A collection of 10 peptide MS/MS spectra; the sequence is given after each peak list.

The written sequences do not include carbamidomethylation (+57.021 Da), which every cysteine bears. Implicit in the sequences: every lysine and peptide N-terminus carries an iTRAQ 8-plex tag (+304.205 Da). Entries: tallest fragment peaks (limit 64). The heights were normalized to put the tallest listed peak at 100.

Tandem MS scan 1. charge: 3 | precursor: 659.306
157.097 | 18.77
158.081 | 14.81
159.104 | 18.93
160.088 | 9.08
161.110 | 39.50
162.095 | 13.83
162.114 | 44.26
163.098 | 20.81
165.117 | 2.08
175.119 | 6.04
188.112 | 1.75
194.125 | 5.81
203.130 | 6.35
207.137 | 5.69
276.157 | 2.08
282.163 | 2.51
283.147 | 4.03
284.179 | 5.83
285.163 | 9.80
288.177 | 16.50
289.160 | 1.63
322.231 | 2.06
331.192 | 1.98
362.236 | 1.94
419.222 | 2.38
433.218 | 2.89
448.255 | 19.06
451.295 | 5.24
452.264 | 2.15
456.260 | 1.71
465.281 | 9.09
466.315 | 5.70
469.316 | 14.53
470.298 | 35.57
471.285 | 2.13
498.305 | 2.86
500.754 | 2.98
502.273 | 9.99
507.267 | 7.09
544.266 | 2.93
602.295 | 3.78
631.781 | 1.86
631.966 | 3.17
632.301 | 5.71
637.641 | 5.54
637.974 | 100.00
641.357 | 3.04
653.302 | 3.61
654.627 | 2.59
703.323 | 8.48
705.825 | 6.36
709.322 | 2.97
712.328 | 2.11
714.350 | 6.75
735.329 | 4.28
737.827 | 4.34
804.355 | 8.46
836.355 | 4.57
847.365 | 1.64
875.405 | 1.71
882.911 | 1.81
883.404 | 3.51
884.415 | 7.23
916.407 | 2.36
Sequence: SDSDRYSM[Oxidation]PDQQAR 90%
Theoretical neutral mass: 1974.9008 Da
Backbone bonds with an ion: 6 of 13
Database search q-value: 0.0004
Residues the ladder does not order: S1-D2, S3-D4, Y6-M8, P9-D10, Q11-A13
Explained peaks: 175.12 is y1, 433.22 is b5^2+, 502.27 is y4, 507.27 is b2, 631.78 is b8^2+, 637.97 is p-64^3+, 653.30 is p-18^3+, 703.32 is y12-64^2+, 709.32 is b4, 714.35 is y6, 735.33 is y12^2+, 737.83 is b10^2+, 884.42 is y8-64

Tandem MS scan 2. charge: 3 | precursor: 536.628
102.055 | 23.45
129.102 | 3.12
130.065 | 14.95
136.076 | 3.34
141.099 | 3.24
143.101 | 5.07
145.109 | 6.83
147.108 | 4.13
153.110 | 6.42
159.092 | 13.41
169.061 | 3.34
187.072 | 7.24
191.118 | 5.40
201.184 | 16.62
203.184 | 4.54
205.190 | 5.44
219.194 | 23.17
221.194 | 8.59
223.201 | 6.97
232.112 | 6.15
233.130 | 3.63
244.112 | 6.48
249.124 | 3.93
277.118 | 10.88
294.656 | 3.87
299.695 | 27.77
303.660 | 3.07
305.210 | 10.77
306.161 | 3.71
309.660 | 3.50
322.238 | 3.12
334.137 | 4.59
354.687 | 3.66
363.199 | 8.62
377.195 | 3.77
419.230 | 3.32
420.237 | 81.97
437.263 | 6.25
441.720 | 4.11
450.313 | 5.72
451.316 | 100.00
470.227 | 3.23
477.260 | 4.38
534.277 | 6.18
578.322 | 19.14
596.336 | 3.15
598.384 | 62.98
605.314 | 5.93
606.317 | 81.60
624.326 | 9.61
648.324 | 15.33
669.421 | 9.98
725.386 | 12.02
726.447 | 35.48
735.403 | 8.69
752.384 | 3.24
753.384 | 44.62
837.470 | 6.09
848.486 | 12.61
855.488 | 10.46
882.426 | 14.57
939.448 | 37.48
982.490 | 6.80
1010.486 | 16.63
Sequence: DWFEGAFK 99%
Theoretical neutral mass: 1606.8605 Da
Backbone bonds with an ion: 7 of 7
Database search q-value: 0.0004
Residues the ladder does not order: none
Explained peaks: 102.06 is imm(E), 159.09 is imm(W), 169.06 is internal EG-18, 187.07 is internal EG, 249.12 is internal FE-28, 277.12 is internal FE, 299.70 is y2^2+, 305.21 is tag ion, 334.14 is internal FEG, 420.24 is b1, 451.32 is y1, 578.32 is a2, 598.38 is y2, 606.32 is b2, 669.42 is y3, 725.39 is a3, 726.45 is y4, 753.38 is b3, 837.47 is y5-18, 855.49 is y5, 882.43 is b4, 939.45 is b5, 982.49 is a6, 1010.49 is b6

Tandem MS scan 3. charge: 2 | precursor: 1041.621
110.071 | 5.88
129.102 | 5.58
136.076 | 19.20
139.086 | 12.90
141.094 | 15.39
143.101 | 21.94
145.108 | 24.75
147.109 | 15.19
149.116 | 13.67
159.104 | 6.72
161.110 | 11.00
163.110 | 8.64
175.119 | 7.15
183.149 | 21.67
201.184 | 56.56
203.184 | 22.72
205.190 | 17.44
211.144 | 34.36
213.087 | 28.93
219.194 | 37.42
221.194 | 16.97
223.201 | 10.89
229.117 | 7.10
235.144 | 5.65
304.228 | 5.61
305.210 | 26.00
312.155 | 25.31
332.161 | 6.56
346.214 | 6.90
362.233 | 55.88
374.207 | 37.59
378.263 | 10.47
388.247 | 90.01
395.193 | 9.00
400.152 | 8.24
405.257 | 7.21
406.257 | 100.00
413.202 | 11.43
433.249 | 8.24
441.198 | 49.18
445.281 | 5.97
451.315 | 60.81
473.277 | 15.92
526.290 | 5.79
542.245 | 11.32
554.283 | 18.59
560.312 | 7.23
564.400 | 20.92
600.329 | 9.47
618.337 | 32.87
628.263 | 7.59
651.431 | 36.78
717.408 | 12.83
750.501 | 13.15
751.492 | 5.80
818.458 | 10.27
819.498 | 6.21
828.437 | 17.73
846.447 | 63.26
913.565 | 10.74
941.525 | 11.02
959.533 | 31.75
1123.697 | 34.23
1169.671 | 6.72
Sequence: TPDVEIPLYVSLK 99%
Theoretical neutral mass: 2081.2234 Da
Backbone bonds with an ion: 10 of 12
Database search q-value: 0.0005
Residues the ladder does not order: P2-D3, P7-L8
Explained peaks: 136.08 is imm(Y), 305.21 is tag ion, 312.16 is internal PDV, 374.21 is internal PLY, 378.26 is a1, 406.26 is b1, 441.20 is internal PDVE, 451.32 is y1, 473.28 is internal PLYV, 554.28 is internal PDVEI, 564.40 is y2, 600.33 is b3-18, 618.34 is b3, 651.43 is y3, 717.41 is b4, 750.50 is y4, 818.46 is a5, 828.44 is b5-18, 846.45 is b5, 913.57 is y5, 941.53 is b6-18, 959.53 is b6, 1123.70 is y7, 1169.67 is b8

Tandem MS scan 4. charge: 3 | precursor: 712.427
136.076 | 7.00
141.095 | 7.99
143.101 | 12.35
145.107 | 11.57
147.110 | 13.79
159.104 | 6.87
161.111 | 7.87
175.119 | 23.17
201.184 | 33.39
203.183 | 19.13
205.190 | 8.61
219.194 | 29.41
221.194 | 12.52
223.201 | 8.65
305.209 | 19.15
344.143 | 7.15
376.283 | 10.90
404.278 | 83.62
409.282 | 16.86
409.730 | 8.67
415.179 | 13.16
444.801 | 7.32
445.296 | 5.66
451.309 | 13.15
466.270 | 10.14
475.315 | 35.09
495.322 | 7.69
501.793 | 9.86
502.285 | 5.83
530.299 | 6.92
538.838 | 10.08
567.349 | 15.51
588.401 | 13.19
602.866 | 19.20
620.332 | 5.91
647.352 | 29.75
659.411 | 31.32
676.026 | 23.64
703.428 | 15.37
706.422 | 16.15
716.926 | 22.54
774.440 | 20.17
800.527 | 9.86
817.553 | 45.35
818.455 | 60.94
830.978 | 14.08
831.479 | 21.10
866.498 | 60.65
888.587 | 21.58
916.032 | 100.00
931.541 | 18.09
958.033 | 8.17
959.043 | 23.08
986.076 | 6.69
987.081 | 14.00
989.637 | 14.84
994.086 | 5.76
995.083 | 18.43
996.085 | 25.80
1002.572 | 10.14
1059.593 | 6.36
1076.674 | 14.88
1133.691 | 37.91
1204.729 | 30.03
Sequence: VALDDLAGSTAPLKR 99%
Theoretical neutral mass: 2134.2571 Da
Backbone bonds with an ion: 12 of 14
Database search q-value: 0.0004
Residues the ladder does not order: P12-K14
Explained peaks: 175.12 is y1, 344.14 is internal LDD, 376.28 is a1, 404.28 is b1, 409.28 is y4^2+, 415.18 is internal ALDD, 444.80 is y5^2+, 475.32 is b2, 495.32 is y6^2+, 538.84 is y7^2+, 567.35 is y8^2+, 588.40 is b3, 602.87 is y9^2+, 659.41 is y10^2+, 703.43 is b4, 706.42 is p-18^3+, 716.93 is y11^2+, 774.44 is y12^2+, 800.53 is y4-17, 817.55 is y4, 818.46 is b5, 830.98 is y13^2+, 831.48 is y13^2+ M+1, 866.50 is y14^2+, 888.59 is y5, 931.54 is b6, 989.64 is y6, 1002.57 is b7, 1059.59 is b8, 1076.67 is y7, 1133.69 is y8, 1204.73 is y9

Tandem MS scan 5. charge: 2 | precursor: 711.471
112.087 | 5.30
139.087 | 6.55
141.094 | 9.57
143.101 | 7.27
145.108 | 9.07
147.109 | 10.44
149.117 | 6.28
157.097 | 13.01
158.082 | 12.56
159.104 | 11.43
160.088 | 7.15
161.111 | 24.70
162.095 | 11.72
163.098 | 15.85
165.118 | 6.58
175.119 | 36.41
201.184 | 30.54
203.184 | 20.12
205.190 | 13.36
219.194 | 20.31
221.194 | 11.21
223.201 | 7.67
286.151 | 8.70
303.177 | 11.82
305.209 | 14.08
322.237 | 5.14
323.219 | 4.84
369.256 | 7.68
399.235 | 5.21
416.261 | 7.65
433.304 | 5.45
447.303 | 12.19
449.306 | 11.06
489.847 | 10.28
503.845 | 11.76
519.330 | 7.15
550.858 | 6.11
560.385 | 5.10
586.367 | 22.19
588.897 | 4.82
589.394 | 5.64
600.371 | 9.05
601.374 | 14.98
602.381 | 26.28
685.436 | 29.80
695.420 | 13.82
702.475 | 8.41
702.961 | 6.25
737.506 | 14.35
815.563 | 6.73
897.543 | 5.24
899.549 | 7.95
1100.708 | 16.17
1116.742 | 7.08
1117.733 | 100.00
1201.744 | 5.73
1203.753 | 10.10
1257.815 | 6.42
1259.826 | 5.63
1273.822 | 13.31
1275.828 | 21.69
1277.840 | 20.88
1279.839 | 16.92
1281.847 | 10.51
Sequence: KVGLIGAR 99%
Theoretical neutral mass: 1420.9339 Da
Backbone bonds with an ion: 6 of 7
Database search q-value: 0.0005
Residues the ladder does not order: G3-L4
Explained peaks: 112.09 is imm(R-17), 175.12 is y1, 286.15 is y3-17, 303.18 is y3, 399.24 is y4-17, 416.26 is y4, 503.85 is b4^2+, 560.39 is b5^2+, 586.37 is y6, 588.90 is b6^2+, 589.39 is b6^2+ M+1, 685.44 is y7, 702.48 is p-18^2+, 702.96 is p-17^2+, 737.51 is b1

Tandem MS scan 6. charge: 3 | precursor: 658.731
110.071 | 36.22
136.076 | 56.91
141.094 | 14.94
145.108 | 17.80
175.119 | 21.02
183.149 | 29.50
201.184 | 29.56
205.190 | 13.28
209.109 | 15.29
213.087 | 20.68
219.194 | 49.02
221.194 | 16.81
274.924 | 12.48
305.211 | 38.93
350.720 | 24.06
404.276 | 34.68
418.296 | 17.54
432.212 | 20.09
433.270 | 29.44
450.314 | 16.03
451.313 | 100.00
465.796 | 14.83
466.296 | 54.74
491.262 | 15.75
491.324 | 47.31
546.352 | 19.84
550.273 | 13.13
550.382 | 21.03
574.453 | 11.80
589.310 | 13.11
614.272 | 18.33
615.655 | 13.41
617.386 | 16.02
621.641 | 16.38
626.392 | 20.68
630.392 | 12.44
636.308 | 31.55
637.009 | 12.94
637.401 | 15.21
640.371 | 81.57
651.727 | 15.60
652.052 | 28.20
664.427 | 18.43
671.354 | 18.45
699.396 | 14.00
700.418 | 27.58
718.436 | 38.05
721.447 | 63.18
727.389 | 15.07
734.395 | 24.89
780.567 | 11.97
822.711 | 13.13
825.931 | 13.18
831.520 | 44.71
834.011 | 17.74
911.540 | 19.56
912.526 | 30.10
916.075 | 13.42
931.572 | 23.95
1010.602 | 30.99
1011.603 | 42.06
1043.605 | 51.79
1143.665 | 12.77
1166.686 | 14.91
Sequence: QLATLPDPLGNVK 99%
Theoretical neutral mass: 1973.1771 Da
Backbone bonds with an ion: 10 of 12
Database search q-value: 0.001
Residues the ladder does not order: P6-D7, P8-L9
Explained peaks: 305.21 is tag ion, 433.27 is b1, 451.31 is y1, 466.30 is y6^2+, 546.35 is b2, 550.38 is y2, 617.39 is b3, 664.43 is y3, 700.42 is b4-18, 718.44 is b4, 721.45 is y4, 831.52 is b5, 911.54 is b6-17, 931.57 is y6, 1043.61 is b7, 1143.67 is y8

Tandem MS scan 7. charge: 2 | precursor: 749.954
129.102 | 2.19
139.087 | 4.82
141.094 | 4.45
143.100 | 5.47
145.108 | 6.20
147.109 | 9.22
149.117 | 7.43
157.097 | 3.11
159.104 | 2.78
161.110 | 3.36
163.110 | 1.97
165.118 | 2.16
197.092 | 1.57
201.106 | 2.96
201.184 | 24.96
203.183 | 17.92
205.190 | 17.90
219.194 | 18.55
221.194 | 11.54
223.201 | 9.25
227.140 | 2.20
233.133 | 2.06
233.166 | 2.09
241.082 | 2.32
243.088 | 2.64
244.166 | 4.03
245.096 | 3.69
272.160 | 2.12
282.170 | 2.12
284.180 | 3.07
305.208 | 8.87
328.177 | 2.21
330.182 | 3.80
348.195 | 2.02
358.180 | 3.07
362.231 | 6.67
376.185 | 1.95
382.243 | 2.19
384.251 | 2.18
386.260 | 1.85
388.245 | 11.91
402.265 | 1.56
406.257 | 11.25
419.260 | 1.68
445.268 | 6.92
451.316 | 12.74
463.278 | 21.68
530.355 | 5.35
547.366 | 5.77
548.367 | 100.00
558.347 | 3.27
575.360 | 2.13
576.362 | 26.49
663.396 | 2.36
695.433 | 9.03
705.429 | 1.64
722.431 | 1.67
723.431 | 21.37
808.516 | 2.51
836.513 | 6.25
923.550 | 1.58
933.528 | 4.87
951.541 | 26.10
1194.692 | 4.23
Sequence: TGLFLDPK 99%
Theoretical neutral mass: 1497.9016 Da
Backbone bonds with an ion: 7 of 7
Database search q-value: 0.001
Residues the ladder does not order: none
Explained peaks: 376.19 is internal FLD, 406.26 is b1, 445.27 is b2-18, 451.32 is y1, 463.28 is b2, 530.36 is y2-18, 548.37 is y2, 558.35 is b3-18, 576.36 is b3, 663.40 is y3, 695.43 is a4, 723.43 is b4, 808.52 is a5, 836.51 is b5, 923.55 is y5, 933.53 is b6-18, 951.54 is b6

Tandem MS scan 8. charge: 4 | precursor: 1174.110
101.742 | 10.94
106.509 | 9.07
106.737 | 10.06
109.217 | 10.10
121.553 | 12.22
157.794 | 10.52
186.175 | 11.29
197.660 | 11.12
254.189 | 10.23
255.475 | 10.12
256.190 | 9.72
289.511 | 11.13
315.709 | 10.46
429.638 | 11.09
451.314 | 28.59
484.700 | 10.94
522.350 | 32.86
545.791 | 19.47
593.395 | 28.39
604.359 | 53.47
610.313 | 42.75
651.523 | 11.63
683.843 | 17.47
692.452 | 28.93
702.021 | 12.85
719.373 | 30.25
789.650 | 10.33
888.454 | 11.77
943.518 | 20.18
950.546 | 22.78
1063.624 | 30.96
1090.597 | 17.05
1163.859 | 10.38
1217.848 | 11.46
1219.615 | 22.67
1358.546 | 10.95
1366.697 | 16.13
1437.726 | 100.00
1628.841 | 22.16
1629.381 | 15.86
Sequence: EVAPNQFEFAPLYGTNTTQIDQNIM[Oxidation]VM[Oxidation]QIIEEVAAK 90%
Theoretical neutral mass: 4692.3917 Da
Backbone bonds with an ion: 12 of 35
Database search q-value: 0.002
Residues the ladder does not order: E1-A3, P4-Q6, P11-I29
Explained peaks: 451.31 is y1, 522.35 is y2, 593.40 is y3, 604.36 is b3, 692.45 is y4, 943.52 is b6, 950.55 is y6, 1063.62 is y7, 1090.60 is b7, 1219.62 is b8, 1366.70 is b9, 1437.73 is b10, 1628.84 is y26^2+

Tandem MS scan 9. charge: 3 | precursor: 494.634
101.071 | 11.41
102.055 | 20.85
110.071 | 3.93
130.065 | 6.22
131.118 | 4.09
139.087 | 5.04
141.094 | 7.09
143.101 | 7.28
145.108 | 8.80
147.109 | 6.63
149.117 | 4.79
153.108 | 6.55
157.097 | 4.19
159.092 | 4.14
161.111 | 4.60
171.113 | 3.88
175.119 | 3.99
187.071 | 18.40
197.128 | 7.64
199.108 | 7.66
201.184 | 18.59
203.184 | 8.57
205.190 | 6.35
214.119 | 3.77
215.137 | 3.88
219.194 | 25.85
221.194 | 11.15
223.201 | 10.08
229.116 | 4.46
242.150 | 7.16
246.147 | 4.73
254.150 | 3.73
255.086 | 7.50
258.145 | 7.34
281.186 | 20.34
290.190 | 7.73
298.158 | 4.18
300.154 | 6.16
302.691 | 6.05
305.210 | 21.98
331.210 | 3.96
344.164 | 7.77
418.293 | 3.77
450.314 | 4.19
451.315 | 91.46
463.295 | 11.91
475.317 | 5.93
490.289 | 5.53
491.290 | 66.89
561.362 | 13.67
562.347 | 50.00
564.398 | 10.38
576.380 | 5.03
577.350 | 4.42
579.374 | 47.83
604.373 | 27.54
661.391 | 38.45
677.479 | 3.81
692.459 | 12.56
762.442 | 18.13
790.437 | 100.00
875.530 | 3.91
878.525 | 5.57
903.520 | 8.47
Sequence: WLGEIQK 99%
Theoretical neutral mass: 1480.8863 Da
Backbone bonds with an ion: 6 of 6
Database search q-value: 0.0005
Residues the ladder does not order: none
Explained peaks: 101.07 is imm(Q), 102.06 is imm(E), 159.09 is imm(W), 171.11 is internal LG, 187.07 is internal GE, 242.15 is internal IQ, 290.19 is y2^2+, 300.15 is internal LGE, 305.21 is tag ion, 451.32 is y1, 463.30 is a1, 491.29 is b1, 561.36 is y2-18, 562.35 is y2-17, 576.38 is a2, 579.37 is y2, 604.37 is b2, 661.39 is b3, 692.46 is y3, 762.44 is a4, 790.44 is b4, 875.53 is a5, 878.53 is y5, 903.52 is b5

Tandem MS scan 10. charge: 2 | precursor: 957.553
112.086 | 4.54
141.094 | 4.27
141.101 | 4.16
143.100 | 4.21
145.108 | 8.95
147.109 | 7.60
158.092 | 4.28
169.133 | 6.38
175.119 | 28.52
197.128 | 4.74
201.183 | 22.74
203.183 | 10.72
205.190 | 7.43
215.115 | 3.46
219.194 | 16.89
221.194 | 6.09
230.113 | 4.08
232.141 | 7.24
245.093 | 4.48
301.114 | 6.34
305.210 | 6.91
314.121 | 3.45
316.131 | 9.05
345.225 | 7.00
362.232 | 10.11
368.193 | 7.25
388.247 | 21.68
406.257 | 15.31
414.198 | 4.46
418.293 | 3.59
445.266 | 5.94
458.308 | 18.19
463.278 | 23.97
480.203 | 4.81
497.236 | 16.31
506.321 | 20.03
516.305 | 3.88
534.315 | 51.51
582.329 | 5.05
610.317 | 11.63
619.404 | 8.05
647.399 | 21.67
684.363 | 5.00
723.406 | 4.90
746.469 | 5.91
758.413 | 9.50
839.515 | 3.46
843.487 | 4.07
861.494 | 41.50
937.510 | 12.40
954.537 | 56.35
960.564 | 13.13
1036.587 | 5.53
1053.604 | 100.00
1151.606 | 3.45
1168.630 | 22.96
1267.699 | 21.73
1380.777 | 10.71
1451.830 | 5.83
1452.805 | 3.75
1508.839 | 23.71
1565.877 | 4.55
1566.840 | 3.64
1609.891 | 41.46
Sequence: TGAIVDVPVGNELLGR 99%
Theoretical neutral mass: 1913.0889 Da
Backbone bonds with an ion: 12 of 15
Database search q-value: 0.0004
Residues the ladder does not order: P8-V9, G10-E12
Explained peaks: 112.09 is imm(R-17), 158.09 is y1-17, 169.13 is internal VP-28, 175.12 is y1, 197.13 is internal VP, 215.12 is y2-17, 232.14 is y2, 301.11 is internal GNE, 305.21 is tag ion, 345.23 is y3, 368.19 is internal PVGN, 406.26 is b1, 414.20 is internal GNEL, 445.27 is b2-18, 458.31 is y4, 463.28 is b2, 497.24 is internal PVGNE, 506.32 is a3, 516.31 is b3-18, 534.32 is b3, 610.32 is internal PVGNEL, 619.40 is a4, 647.40 is b4, 684.36 is y6-17, 746.47 is b5, 758.41 is y7, 843.49 is b6-18, 861.49 is b6, 937.51 is y9-17, 954.54 is y9, 960.56 is b7, 1036.59 is y10-17, 1053.60 is y10, 1151.61 is y11-17, 1168.63 is y11, 1267.70 is y12, 1380.78 is y13, 1451.83 is y14, 1508.84 is y15

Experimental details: Material from Phaeodactylum tricornutum was analysed. Cleaved with trypsin. Spectra were acquired on LTQ Orbitrap Velos.